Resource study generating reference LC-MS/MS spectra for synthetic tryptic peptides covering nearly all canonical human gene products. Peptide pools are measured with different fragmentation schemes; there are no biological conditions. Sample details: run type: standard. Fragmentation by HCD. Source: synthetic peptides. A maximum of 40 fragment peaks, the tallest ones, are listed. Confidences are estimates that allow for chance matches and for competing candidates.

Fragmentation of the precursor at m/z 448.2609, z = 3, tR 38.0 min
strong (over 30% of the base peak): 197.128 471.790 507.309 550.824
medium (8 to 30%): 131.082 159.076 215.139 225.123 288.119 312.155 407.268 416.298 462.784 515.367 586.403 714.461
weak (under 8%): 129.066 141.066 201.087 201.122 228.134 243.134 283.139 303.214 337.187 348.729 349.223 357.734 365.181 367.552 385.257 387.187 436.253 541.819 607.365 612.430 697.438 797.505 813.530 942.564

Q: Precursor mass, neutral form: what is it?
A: 1341.761 Da, where the mass equals 3 times (m/z − 1.00728).

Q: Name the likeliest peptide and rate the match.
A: ELSAEVQAVLRK
P(correct): 0.99

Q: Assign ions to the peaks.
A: 131.082: int SA-CO; 141.066: int SA-H2O; 159.076: int SA; 201.087: int AE; 201.122: int LS; 215.139: a2; 225.123: b2-H2O; 228.134: int VQ; 243.134: b2; 288.119: int SAE; 303.214: y2; 312.155: b3-H2O; 349.223: y6-NH3 2+; 357.734: y6 2+; 367.552: y10 3+; 387.187: int SAEV; 407.268: y7 2+; 416.298: y3; 462.784: y8-H2O 2+; 471.790: y8 2+; 507.309: y9 2+; 515.367: y4; 541.819: y10-H2O 2+; 550.824: y10 2+; 586.403: y5; 607.365: y11 2+; 697.438: y6-NH3; 714.461: y6; 813.530: y7; 942.564: y8